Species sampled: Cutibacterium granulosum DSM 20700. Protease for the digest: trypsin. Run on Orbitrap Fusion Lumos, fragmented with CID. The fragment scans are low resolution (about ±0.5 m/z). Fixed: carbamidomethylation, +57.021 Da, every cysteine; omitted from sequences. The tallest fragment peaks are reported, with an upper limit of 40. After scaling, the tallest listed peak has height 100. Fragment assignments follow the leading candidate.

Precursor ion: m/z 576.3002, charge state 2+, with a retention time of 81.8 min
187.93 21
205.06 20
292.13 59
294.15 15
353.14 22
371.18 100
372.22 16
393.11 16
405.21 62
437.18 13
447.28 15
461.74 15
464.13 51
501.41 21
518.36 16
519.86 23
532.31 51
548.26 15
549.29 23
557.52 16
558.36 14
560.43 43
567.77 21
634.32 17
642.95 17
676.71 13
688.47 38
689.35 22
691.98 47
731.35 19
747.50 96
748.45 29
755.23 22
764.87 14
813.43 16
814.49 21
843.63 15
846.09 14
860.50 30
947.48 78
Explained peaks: 205.06 = y1; 292.13 = y2; 405.21 = y3; 518.36 = y4; 688.47 = y6; 393.11 = b3; 464.13 = b4; 634.32 = b6; 747.50 = b7; 860.50 = b8; 947.48 = b9; 447.28 = b4-NH3; 549.29 = a5; 748.45 = b7 iso1
Plausible peptides:
1. NMFALGLLSW (firm)
Calculated mass: 1150.5845 Da
Share of listed intensity explained: 47%
Bonds covered: 6 of 9
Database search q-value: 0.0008
Cleavage: one end was not made by the enzyme